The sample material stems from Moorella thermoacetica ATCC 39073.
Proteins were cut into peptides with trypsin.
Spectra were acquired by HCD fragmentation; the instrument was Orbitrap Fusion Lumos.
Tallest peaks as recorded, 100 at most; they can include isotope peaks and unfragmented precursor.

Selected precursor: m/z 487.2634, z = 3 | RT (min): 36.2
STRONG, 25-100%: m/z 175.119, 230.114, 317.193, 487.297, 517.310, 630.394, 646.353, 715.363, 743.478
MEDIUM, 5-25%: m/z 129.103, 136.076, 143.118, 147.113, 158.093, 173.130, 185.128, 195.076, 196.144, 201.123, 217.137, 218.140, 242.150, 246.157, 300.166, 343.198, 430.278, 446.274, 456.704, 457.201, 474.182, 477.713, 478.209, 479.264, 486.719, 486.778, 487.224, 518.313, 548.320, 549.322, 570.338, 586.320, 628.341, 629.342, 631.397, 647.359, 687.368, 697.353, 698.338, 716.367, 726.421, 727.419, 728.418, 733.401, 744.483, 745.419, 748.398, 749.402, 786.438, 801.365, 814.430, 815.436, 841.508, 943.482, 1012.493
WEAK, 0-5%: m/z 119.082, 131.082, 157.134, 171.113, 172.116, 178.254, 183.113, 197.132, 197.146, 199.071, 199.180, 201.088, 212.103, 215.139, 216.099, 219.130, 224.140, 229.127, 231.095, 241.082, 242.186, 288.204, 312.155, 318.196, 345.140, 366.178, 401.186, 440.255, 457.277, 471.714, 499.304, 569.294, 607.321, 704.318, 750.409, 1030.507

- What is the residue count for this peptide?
  13 residues.

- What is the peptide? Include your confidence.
  KLSQEEVESIAAR
Assignment confidence: 99%
Alternatives: none close

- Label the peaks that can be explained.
  - 517.31: y5+
- 646.35: y6+
- 317.19: y3+
- 715.36: b6+
- 175.12: y1+
- 628.34: y6-H2O+
- 430.28: y4+
- 814.43: b7+
- 518.31: y5+ 13C
- 586.32: b5+
- 246.16: y2+
- 716.37: b6+ 13C
- 647.36: y6+ 13C
- 745.42: y7+
- 201.12: int LS
- 173.13: int LS-CO
- 1012.49: b9-H2O+
- 697.35: b6-H2O+
- 474.18: int SQEE
- 815.44: b7+ 13C
- 300.17: y3-NH3+
- 786.44: a7+
- 687.37: a6+
- 698.34: b6-NH3+
- 158.09: y1-NH3+
- 629.34: y6-H2O+ 13C
- 185.13: int IA
- 943.48: b8+
- 345.14: int SQE
- 318.20: y3+ 13C
- 157.13: int IA-CO
- 183.11: int LS-H2O
- 569.29: b5-NH3+
- 229.13: y2-NH3+
- 1030.51: b9+
- 440.26: b4-NH3+
- 457.28: b4+
- 216.10: int SQ
- 499.30: y5-H2O+
- 242.19: b2+
Looks chimeric with: TQIIAASIR, 2+, precursor 486.80. Ions: b2+ 230.11, y2+ 288.20, b3+ 343.20, y4+ 446.27, y6+ 630.39, y7+ 743.48